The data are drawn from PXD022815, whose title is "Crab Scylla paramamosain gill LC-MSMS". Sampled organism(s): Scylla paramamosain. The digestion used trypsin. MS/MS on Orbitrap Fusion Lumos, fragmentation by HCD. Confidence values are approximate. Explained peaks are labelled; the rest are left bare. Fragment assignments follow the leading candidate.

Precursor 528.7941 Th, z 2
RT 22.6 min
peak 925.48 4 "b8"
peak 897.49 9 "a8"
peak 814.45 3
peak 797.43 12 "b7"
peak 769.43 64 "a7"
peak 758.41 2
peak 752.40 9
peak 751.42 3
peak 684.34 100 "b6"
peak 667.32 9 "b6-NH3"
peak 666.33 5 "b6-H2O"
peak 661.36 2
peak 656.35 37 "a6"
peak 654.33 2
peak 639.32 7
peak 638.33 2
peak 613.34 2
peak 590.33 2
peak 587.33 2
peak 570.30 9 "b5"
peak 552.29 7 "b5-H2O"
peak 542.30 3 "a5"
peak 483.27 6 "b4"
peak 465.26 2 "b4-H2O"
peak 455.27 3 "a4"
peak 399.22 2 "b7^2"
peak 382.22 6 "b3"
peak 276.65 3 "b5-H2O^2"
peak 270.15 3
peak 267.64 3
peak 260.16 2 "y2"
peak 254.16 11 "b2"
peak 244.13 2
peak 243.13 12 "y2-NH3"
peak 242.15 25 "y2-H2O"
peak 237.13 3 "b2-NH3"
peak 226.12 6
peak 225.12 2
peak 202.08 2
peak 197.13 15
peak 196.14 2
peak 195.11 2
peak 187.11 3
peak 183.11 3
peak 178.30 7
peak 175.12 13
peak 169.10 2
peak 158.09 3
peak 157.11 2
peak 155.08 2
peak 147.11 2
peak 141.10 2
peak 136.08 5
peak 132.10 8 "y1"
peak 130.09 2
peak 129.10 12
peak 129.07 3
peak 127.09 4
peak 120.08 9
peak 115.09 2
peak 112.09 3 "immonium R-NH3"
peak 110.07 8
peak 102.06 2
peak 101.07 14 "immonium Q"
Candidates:
1. RPQTSNIQI: very high, 99%
Calculated mass: 1055.5724 Da | Backbone bonds with an ion: 7 of 8 | Source protein: Basement membrane-specific heparan sulfate proteoglycan core protein (O3P69_003490, A0AAW0UMJ9) | Residues: 1853-1861 | Protein's organism: Scylla paramamosain | Order not fixed by the main ion series: R1-P2